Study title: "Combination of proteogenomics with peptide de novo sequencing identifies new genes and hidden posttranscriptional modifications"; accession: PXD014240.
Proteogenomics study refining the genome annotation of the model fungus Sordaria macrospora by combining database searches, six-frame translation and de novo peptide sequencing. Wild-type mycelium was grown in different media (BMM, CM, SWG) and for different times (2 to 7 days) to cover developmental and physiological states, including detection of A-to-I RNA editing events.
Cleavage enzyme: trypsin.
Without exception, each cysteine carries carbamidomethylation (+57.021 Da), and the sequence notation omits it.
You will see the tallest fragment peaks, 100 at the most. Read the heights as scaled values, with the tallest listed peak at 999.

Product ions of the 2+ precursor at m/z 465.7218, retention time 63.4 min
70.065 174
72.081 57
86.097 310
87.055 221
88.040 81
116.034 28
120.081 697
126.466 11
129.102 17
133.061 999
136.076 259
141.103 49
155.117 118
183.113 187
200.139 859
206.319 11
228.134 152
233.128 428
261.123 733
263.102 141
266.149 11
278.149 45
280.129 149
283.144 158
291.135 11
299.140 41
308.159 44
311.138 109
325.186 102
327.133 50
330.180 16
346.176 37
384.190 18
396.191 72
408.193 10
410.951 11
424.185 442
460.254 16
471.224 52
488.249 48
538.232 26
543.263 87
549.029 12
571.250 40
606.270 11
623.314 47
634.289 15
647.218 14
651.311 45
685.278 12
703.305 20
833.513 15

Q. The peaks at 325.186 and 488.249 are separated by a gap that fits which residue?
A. The interval measures 163.063 and matches tyrosine (Y), residue mass 163.063.

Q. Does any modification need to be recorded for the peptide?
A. Modifications to report: none.

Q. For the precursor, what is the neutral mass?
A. 929.429 Da. Working: subtract the proton mass 1.00728 from the m/z, then multiply by 2.

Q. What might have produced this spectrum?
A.
1) NLPYYFN	good, 95%

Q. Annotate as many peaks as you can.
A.
133.061 y1
280.129 y2
703.305 y5
228.134 b2
325.186 b3
488.249 b4
651.311 b5
116.034 y1-NH3
263.102 y2-NH3
308.159 b3-NH3
471.224 b4-NH3
634.289 b5-NH3
87.055 a1
200.139 a2
460.254 a4
623.314 a5
233.128 internal PY-CO
261.123 internal PY
283.144 internal YF-CO
299.140 internal YY-CO
311.138 internal YF
327.133 internal YY
424.185 internal PYY
571.250 internal PYYF
70.065 imm P
86.097 imm L/I
120.081 imm F
136.076 imm Y

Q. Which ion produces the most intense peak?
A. What appears at m/z 133.061 is y1, namely the last residue (N), charge 1+.

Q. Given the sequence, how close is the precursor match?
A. The calculated value is m/z 465.7214, and the resulting error is +0.8 ppm.

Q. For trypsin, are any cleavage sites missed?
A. The peptide contains none.